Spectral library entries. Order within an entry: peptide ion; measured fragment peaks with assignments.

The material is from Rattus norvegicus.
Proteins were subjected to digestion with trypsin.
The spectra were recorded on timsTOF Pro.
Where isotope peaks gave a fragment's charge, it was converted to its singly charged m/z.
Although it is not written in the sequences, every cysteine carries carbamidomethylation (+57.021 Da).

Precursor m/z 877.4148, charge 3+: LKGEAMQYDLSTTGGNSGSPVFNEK
216.096 22; 338.194 19; 350.110 37; 389.145 17; 390.196 42 y_3; 521.237 19; 537.263 10 y_4; 538.271 42; 539.192 28; 539.768 18 y_10++;
549.242 24; 559.259 27 y_11-H2O++; 569.767 17; 603.040 14; 630.296 13; 630.327 19 b_6; 647.300 66 y_13++; 648.811 12; 651.833 26; 655.822 26;
657.996 26; 668.802 22; 669.826 15; 674.808 20; 716.362 15 y_6-NH3; 720.843 21; 733.391 30 y_6; 739.391 13; 739.844 21 b_14-NH3++; 747.196 18;
748.855 18; 751.225 12; 752.712 26; 753.341 26; 758.386 33 b_7; 776.861 19 b_15++; 791.357 12; 798.392 37; 804.999 20; 807.095 26;
811.879 35; 820.425 32 y_7; 832.438 27; 843.057 24; 845.414 31; 848.894 31; 855.907 24; 856.734 34; 865.734 49; 866.414 33;
867.710 22; 872.749 27; 884.060 36; 911.078 21; 911.518 22; 922.070 16; 922.467 16; 932.424 12; 933.407 31; 942.469 12;
949.437 23 b_19++; 949.930 104; 971.774 26; 992.449 12 y_19-NH3++; 1002.462 21; 1014.993 24; 1036.479 35 b_9; 1038.498 14 b_21-H2O++; 1047.490 13 b_21++; 1078.526 14 y_10;
1080.829 14; 1084.227 16; 1101.544 24; 1104.009 64; 1119.550 25; 1122.016 17; 1135.546 17 y_11; 1136.535 31; 1149.562 13 b_10; 1158.512 15;
1192.566 44 y_12; 1244.565 19; 1293.594 12 y_13; 1437.654 12; 1666.771 101 b_16; 1736.783 39 b_17-NH3; 2612.200 312; 2630.223 999; 2635.280 50; 2651.378 88
P(correct): 0.99